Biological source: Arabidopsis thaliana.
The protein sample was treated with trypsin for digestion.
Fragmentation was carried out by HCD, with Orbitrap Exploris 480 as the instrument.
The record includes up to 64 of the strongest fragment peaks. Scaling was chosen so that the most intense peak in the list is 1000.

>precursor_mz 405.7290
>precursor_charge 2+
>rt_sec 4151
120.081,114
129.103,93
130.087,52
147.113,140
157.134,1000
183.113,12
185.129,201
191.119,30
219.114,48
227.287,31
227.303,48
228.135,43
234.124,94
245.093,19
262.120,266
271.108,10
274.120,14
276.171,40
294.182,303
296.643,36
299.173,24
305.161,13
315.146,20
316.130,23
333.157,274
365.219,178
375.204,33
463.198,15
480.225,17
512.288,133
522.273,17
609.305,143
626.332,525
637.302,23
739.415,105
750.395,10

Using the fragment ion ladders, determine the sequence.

In neutral form, the 2+ precursor at m/z 405.7290 has a mass of 809.443 Da.

Series: y; read from: C-terminus; start: water plus a proton (19.018):
y1 147.113: +128.095 = K
y2 294.182: +147.069 = F
y3 365.219: +71.037 = A
y4 512.288: +147.069 = F
y5 626.332: +114.044 = N
y6 739.415: +113.083 = L/I
The gap from the last y ion to the whole peptide (MH+) is 71.04, which corresponds to A

b series, read from the N-terminus, starting from a proton (1.007):
b2 185.129: +184.122 = a gap that could be A + L/I
b3 299.173: +114.044 = N

So the match is ALNFAFK, and its mass works out to 809.444 Da. The ladders do not distinguish L from I.

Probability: 0.99
Interpreted peaks: 147.11 y1 | 294.18 y2 | 365.22 y3 | 512.29 y4 | 626.33 y5 | 739.42 y6 | 185.13 b2 | 299.17 b3 | 129.10 y1-H2O | 130.09 y1-NH3 | 276.17 y2-H2O | 609.31 y5-NH3 | 157.13 a2 | 191.12 internal FA-CO | 219.11 internal FA | 228.14 internal LN | 234.12 internal NF-CO | 262.12 internal NF | 333.16 internal NFA | 375.20 internal LNF | 480.23 internal NFAF | 120.08 F immonium